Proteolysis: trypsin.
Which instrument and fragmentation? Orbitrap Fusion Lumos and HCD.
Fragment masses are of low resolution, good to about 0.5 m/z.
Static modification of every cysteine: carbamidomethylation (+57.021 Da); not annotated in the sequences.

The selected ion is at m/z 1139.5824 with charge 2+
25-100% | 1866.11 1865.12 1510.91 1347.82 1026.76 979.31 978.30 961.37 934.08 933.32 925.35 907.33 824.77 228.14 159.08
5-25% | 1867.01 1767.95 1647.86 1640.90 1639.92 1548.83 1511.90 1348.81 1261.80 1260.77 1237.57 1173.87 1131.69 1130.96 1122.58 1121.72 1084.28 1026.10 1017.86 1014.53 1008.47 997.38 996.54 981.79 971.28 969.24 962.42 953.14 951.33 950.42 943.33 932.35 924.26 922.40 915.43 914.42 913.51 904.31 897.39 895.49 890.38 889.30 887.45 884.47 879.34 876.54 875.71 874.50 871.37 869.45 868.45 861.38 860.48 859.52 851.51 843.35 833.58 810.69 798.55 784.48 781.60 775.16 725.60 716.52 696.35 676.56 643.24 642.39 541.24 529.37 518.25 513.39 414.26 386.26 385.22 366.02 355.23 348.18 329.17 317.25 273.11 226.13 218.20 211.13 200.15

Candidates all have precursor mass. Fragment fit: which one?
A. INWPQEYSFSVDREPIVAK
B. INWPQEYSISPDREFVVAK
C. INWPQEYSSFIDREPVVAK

Chosen: C (INWPQEYSSFIDREPVVAK). b and y ions with a match: 18 for A, 16 for B and 21 for C.

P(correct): 99%
Identified fragments: y2 +AK = 218.20 | y3 +V = 317.25 | y5 +PV = 513.39 | y6 +E = 642.39 | y7 +R = 798.55 | y9 +ID = 1026.76 | y11 +SF = 1260.77 | y12 +S = 1347.82 | y13 +Y = 1510.91 | y14 +E = 1639.92 | y15 +Q = 1767.95 | y15++ = 884.47 | y16 +P = 1865.12 | y16++ = 933.32 | y17++ +W = 1026.10 | b2 +IN = 228.14 | b3 +W = 414.26 | b2-NH3 = 211.13 | a2 or y2-H2O = 200.15 | b7-H2O or y8 = 913.51 | imm(W) = 159.08 | y12 iso1 = 1348.81 | y13 iso1 = 1511.90 | y14 iso1 = 1640.90 | y16 iso1 = 1866.11